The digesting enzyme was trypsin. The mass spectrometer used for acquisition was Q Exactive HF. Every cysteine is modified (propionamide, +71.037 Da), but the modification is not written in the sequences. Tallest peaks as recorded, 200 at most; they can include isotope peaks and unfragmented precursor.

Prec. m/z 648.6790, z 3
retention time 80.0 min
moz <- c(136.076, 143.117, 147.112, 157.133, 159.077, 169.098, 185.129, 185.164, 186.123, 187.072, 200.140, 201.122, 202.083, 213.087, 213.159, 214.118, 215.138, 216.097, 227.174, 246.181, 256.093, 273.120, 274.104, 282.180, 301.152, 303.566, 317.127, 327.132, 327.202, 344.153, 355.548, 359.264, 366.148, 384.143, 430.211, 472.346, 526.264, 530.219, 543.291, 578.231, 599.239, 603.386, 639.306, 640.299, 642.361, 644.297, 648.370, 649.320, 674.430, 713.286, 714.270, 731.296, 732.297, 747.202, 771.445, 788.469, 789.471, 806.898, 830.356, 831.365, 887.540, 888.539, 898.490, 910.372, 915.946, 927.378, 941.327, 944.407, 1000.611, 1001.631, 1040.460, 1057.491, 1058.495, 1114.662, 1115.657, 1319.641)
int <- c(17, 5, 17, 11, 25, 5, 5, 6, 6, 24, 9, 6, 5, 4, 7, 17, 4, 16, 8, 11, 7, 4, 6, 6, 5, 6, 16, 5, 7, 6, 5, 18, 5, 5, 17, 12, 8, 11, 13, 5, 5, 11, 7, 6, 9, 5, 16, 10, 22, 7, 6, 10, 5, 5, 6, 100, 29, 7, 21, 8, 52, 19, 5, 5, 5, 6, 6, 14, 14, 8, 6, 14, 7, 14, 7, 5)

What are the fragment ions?
147.112 -> y1 +K; 246.181 -> y2 +V; 359.264 -> y3 +L; 472.346 -> y4 +L; 603.386 -> y5 +M; 674.430 -> y6 +A; 788.469 -> y7 +N; 887.540 -> y8 +V; 1000.611 -> y9 +L; 1114.662 -> y10 +N; 187.072 -> b2 +DA; 274.104 -> b3 +S; 530.219 -> b5 +QQ; 731.296 -> b7 +SN; 830.356 -> b8 +V; 944.407 -> b9 +N; 1057.491 -> b10 +L; 771.445 -> y7-NH3; 256.093 -> b3-H2O; 384.143 -> b4-H2O; 599.239 -> b6-H2O; 713.286 -> b7-H2O; 714.270 -> b7-NH3; 927.378 -> b9-NH3; 1040.460 -> b10-NH3; 159.077 -> a2; 185.164 -> int(LV-CO); 186.123 -> int(NV-CO); 202.083 -> int(SN); 213.159 -> int(LV); 214.118 -> int(NV); 216.097 -> int(SQ); 227.174 -> int(LL); 301.152 -> int(SNV); 317.127 -> int(NAM); 327.202 -> int(VNL); 344.153 -> int(SQQ); 430.211 -> int(NAML); 732.297 -> b7 iso1; 789.471 -> y7 iso1; 831.365 -> b8 iso1; 888.539 -> y8 iso1; 1058.495 -> b10 iso1; 1115.657 -> y10 iso1

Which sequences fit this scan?
DASQQSNVNLVNAMLLVK (99%)

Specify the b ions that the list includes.
b2, b3, b5, b7, b8, b9 and b10.

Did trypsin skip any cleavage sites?
None.

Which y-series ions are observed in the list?
y1, y2, y3, y4, y5, y6, y7, y8, y9 and y10.